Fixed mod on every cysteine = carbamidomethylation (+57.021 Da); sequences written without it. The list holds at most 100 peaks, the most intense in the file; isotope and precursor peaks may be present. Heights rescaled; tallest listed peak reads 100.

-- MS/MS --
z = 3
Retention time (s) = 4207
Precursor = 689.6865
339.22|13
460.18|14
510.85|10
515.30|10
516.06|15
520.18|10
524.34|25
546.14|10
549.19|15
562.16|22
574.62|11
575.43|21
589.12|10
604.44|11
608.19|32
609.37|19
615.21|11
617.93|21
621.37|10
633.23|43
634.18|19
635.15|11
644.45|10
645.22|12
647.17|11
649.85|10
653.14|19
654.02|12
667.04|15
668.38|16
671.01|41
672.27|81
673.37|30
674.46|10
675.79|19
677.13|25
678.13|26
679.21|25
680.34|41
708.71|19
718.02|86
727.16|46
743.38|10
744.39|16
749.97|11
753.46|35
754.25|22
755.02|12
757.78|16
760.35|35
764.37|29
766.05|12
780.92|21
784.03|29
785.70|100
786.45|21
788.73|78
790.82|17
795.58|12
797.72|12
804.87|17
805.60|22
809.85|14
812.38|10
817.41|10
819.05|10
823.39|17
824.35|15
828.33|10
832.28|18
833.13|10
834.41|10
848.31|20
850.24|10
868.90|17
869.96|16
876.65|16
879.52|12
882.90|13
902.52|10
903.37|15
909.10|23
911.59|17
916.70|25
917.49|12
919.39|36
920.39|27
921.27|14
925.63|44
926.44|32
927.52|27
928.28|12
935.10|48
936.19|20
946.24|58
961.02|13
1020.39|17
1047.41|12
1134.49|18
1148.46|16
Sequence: VVSYLAGCGLQSCPMLLAK 0.99
Molecular formula: C90H151N23O26S3 | Calculated mass: 2066.0363 Da | Precursor mass error: +0.7 ppm | Matched intensity: 29% | Residues whose order the peaks leave open: S3-Y4, G7-C8, G9-L10, S12-C13, P14-M15
Peak labels: 510.85 b10(2+), 524.34 y9(2+), 562.16 b5, 633.23 b6, 634.18 b6+i, 672.27 y6, 673.37 y6+i, 718.02 y13(2+), 753.46 y14(2+), 809.85 y15(2+), 812.38 b15(2+), 832.28 y7 or b8-18, 850.24 b8, 868.90 b16(2+), 919.39 y8, 920.39 y8+i, 925.63 b17(2+), 935.10 y17(2+), 961.02 b18(2+), 1020.39 b10, 1047.41 y9, 1148.46 b11

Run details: The digest was prepared with trypsin. Fragmentation was done with CID. Fragment tolerance: 0.5 m/z.